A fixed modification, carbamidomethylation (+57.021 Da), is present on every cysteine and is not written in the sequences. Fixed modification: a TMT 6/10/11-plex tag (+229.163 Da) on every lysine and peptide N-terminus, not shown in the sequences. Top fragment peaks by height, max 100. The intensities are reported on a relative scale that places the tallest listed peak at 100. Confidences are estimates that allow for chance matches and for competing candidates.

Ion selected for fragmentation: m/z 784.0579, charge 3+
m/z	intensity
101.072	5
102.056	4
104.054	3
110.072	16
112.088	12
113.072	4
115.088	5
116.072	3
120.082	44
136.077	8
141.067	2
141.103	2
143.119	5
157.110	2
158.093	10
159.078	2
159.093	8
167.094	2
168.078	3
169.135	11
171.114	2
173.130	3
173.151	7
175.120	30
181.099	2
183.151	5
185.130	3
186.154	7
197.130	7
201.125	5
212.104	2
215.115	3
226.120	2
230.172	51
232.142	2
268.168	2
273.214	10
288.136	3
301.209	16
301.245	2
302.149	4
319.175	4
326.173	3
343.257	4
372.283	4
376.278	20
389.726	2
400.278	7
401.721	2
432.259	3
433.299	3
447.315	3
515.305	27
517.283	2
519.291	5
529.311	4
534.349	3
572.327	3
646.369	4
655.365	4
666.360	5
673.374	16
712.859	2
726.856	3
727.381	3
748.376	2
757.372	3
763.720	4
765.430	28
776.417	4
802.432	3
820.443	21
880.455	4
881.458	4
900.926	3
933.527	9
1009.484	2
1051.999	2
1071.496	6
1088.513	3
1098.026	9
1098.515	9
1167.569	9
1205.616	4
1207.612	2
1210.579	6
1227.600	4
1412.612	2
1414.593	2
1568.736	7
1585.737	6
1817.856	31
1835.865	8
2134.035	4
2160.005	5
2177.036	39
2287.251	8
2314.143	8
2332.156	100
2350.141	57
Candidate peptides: {"AVDDSRAWTNYRFAAAER, carrying a sodium ion in place of a proton (+21.982 Da) at an undetermined site": "about even, 40%", "none of these": "about even, 60%"}
Precursor neutral mass: 2349.152 Da
Annotation: {"immonium E": 102.06, "immonium R-NH3": 112.09, "immonium F": 120.08, "immonium Y": 136.08, "y1-H2O": 157.11, "y1-NH3": 158.09, "immonium W": 159.09, "y1": 175.12, "cleaved tag": 230.17, "a1": 273.21, "b1": 301.21, "a2": 372.28, "b2": 400.28, "y7-H2O²⁺": 401.72, "b3": 515.31, "y7-H2O": 802.43, "y7": 820.44, "y15-H2O": 1817.86, "y15": 1835.87}

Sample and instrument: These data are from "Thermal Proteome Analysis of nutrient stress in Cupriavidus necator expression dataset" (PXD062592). The analysed material came from Cupriavidus necator H16. Conditions of this sample: strain: H16; material: cells. Digestion: trypsin. Acquisition was done on Q Exactive. Where isotope peaks gave a fragment's charge, it was converted to its singly charged m/z.